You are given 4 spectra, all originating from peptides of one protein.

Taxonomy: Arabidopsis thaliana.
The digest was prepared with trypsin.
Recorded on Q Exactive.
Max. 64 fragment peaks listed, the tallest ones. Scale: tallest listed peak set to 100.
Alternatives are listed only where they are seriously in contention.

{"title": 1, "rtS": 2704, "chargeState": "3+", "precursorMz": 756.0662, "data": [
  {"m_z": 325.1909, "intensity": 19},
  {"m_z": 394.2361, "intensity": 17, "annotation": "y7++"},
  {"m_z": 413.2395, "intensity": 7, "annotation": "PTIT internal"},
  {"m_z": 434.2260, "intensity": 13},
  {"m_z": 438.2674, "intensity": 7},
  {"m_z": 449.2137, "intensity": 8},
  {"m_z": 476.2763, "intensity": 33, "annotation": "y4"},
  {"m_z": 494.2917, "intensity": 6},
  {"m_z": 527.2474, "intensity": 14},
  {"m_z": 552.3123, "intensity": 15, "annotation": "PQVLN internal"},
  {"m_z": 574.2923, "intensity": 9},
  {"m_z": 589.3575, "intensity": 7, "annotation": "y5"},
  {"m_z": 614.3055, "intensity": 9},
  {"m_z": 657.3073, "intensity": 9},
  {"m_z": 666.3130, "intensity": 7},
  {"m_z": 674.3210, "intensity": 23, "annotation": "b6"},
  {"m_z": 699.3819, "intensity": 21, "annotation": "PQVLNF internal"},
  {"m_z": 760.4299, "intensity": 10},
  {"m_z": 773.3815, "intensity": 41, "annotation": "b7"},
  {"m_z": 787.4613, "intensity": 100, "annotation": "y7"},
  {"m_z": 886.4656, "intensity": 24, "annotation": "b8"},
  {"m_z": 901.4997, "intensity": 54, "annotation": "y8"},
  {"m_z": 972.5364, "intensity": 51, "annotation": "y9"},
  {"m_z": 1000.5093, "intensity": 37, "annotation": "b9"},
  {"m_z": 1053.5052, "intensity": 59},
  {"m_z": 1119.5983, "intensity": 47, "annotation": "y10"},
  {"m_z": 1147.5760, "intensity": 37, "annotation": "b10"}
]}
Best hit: VFSDPQVLNFFANPTITVEK (prob. 99%)

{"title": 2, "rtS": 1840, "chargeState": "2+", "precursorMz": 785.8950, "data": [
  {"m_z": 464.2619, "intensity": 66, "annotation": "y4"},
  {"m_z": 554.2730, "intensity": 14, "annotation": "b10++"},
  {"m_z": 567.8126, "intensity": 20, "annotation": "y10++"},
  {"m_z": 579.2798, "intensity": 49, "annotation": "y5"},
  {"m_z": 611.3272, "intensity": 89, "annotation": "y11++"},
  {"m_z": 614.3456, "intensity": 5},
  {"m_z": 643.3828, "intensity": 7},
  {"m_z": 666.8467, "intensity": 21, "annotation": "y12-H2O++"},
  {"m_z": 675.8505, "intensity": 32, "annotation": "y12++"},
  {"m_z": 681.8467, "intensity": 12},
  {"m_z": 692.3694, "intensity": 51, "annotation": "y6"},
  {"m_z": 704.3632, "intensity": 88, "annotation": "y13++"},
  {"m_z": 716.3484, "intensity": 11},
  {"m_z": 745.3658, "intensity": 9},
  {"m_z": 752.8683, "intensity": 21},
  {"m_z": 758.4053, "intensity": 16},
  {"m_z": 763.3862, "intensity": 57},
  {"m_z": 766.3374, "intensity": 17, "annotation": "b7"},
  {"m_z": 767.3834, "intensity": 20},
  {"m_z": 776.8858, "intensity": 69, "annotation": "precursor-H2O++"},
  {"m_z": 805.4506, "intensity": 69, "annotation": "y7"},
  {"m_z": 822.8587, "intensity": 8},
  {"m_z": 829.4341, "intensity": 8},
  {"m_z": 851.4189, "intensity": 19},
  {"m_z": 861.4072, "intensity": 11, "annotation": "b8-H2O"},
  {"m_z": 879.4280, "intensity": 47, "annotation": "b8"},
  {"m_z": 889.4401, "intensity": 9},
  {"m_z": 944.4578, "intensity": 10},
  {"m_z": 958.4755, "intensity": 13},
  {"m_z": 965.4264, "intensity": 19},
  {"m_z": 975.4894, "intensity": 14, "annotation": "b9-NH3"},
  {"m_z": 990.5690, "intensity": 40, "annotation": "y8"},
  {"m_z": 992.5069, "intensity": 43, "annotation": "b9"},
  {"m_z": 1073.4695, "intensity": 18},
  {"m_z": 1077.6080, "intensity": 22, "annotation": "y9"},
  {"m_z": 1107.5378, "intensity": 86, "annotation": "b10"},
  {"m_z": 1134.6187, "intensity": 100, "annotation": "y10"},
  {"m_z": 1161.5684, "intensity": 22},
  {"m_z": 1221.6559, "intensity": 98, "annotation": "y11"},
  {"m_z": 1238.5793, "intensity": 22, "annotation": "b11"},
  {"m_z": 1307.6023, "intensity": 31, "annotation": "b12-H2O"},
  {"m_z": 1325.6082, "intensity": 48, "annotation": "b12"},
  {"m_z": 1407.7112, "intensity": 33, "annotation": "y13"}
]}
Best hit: YGESGSK[Carbamidomethyl]LIDMSVK (prob. 90%)

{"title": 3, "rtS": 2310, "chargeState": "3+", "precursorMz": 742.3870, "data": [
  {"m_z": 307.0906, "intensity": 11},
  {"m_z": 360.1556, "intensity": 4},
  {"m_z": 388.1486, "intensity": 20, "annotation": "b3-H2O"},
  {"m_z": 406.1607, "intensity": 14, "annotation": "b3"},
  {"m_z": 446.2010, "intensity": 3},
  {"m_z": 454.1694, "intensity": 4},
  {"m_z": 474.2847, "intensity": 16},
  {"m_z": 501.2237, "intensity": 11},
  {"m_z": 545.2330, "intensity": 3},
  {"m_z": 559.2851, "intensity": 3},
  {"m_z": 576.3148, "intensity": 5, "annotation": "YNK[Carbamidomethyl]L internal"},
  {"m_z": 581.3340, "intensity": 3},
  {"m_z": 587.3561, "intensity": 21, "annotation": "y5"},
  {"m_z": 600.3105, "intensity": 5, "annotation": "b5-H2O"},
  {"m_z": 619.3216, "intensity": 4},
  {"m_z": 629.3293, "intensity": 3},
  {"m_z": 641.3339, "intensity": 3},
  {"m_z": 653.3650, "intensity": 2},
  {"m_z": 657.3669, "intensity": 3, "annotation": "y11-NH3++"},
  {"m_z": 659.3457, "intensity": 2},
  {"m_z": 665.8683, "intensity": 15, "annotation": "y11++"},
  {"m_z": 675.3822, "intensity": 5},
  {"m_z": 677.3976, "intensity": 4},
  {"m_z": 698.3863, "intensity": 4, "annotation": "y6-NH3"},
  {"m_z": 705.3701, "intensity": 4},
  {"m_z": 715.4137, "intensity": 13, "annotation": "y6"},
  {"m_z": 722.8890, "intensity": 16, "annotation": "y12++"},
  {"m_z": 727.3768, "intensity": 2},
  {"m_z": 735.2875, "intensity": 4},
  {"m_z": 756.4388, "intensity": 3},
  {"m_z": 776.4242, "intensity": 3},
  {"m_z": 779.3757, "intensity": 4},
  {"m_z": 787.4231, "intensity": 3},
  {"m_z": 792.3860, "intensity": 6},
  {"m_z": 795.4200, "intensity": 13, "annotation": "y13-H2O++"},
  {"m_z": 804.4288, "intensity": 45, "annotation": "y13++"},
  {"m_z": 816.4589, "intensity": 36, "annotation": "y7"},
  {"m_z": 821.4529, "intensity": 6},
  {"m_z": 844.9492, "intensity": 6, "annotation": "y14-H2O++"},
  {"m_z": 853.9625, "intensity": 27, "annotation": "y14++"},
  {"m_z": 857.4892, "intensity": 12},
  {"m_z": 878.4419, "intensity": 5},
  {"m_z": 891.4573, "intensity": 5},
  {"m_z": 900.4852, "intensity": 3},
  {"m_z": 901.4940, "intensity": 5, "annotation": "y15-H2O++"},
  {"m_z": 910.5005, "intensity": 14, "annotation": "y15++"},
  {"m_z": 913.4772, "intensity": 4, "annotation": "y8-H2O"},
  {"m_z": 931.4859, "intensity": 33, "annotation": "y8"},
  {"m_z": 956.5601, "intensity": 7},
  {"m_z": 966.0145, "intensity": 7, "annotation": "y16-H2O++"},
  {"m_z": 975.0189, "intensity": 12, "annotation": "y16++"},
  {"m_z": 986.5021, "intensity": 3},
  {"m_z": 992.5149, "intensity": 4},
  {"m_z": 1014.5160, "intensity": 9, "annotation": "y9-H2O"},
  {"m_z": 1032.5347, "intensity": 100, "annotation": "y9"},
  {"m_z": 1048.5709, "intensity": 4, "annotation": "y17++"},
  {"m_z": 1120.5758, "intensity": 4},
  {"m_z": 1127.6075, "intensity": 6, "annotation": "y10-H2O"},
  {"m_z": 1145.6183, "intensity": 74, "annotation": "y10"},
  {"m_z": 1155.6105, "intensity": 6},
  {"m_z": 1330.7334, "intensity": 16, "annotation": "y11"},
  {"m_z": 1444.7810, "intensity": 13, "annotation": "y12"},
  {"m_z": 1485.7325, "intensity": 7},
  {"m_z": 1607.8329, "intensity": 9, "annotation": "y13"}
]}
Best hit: EFELVYNK[Carbamidomethyl]LTDTQLAEVR (prob. 90%)

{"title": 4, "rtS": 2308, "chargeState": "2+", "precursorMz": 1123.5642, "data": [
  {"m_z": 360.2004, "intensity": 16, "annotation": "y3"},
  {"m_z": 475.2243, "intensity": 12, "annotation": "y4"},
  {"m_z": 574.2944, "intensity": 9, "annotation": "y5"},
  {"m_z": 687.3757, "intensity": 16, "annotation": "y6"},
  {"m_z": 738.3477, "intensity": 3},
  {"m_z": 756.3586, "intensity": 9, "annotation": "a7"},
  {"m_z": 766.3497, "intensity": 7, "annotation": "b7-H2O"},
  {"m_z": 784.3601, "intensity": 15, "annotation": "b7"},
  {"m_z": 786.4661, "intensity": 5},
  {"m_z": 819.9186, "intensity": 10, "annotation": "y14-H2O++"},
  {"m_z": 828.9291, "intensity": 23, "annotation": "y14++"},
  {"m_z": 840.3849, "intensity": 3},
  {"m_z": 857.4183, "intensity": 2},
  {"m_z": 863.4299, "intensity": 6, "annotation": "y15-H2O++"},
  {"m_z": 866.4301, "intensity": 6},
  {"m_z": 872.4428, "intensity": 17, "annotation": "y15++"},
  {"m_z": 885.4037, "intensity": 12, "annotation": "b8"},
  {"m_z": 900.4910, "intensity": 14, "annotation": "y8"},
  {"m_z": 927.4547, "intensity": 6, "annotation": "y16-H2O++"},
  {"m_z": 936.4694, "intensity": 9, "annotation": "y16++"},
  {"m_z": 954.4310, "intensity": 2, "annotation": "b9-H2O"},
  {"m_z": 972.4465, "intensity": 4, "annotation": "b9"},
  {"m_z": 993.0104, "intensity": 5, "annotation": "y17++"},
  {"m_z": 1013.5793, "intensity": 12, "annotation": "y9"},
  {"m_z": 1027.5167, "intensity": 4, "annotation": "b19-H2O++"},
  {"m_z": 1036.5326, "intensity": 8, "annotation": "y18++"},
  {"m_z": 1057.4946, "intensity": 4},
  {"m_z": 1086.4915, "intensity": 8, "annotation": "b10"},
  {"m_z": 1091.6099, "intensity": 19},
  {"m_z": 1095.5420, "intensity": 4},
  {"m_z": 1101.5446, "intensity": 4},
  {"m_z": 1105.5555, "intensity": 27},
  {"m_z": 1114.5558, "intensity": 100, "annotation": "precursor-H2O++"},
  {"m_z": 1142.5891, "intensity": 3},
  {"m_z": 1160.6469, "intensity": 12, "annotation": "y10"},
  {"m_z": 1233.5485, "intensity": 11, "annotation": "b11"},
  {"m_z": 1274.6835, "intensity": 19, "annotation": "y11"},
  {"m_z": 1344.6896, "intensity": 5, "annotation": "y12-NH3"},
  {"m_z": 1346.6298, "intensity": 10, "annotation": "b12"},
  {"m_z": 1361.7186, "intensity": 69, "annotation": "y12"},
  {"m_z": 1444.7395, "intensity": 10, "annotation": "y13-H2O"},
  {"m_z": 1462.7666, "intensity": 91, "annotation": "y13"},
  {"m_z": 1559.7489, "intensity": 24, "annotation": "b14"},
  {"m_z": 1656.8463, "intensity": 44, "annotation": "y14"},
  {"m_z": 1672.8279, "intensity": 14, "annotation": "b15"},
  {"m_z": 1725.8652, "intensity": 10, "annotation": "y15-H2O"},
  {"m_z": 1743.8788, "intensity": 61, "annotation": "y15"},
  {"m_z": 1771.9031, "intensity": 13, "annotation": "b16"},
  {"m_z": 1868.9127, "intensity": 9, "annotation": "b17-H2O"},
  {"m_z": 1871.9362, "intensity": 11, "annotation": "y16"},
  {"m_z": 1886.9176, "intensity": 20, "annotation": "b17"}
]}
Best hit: SSSLQSH[Carbamidomethyl]TSNFLNVLVDANR (prob. 90%)

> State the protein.
ATP synthase subunit delta, chloroplastic (ATPD, Q9SSS9).

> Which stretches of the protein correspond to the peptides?
VFSDPQVLNFFANPTITVEK (82-101), SSSLQSHTSNFLNVLVDANR (112-131), EFELVYNKLTDTQLAEVR (141-158), YGESGSKLIDMSVK (202-215).

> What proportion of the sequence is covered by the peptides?
72 out of 234 residues (31%).